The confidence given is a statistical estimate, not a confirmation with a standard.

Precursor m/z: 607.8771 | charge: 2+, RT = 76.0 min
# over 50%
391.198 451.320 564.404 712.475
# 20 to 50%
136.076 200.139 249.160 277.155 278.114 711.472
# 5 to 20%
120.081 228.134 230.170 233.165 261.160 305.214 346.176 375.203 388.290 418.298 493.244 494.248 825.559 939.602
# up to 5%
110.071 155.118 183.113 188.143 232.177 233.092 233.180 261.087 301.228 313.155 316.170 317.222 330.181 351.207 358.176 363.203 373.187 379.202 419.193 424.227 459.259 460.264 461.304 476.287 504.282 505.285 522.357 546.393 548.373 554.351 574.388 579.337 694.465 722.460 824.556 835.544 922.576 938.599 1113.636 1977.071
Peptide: LYNLFLK(tmtpro) (prob. 0.98)
Modified residues: a TMTpro tag on K7
Formula: C54[13C]7H96N10[15N]2O13
Monoisotopic mass: 1213.7395 Da
Precursor error: +0.1 ppm
Explained intensity: 74%
Precursor neutral mass: 1213.740 Da
Peak annotations: y1 = 451.320, y2 = 564.404, y3 = 711.472, y4 = 824.556, y5 = 938.599, b2 = 277.155, b3 = 391.198, b4 = 504.282, y2-H2O = 546.393, b3-H2O = 373.187, a2 = 249.160, a3 = 363.203, a4 = 476.287, int(NL-CO) = 200.139, int(NL) = 228.134, int(LF-CO) = 233.165, int(LF) = 261.160, int(YN) = 278.114, int(NLF) = 375.203, F immonium = 120.081, Y immonium = 136.076, whole tag = 305.214

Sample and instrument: The origin of the sample is Rattus norvegicus. Recorded for this sample: material: hippocampus; time: young adult (8 weeks old at start); tmt mix: ethanol gavage and water gavage rats; fraction: 22. Cleavage enzyme: trypsin. Acquisition instrument: Q Exactive HF.